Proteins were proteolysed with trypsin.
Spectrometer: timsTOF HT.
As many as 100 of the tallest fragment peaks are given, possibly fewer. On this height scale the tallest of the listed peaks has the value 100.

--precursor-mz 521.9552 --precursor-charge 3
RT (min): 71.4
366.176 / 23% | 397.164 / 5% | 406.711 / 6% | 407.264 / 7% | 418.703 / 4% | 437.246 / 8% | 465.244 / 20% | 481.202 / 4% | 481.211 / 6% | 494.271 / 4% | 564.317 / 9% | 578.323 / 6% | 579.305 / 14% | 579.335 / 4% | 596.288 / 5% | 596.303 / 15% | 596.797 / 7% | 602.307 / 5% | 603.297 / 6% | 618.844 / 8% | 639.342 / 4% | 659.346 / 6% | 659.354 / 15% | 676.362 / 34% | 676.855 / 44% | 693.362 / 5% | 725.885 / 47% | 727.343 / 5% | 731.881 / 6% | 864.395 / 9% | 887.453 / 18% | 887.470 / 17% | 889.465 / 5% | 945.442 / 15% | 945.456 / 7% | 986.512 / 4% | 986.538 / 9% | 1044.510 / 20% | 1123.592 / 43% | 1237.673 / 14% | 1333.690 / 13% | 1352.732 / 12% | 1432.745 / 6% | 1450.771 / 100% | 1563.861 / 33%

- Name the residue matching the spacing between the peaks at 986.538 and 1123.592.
  Gap 137.054: histidine (H), residue mass 137.059.

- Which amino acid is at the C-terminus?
  That is lysine (K).

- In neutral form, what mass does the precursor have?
  1562.844 Da, found by subtracting 1.00728 from the m/z and multiplying the difference by 3.

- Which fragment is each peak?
  y3 407.26, y5 659.35, y7 887.47, y8 986.54, y9 1123.59, y10(2+) 618.84, y11(2+) 676.36, y12 1450.77, y12(2+) 725.89, b5 578.32, b10(2+) 579.31, y11-H2O 1333.69, y12-H2O 1432.75, parent 1563.86, int. DLH 366.18, int. VDLH 465.24

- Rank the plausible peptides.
  IVDLHVIDHDFLK 0.99

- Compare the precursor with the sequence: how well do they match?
  m/z calculated: 521.9558. Resulting error: -1.2 ppm.

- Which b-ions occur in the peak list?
  b5 and b10.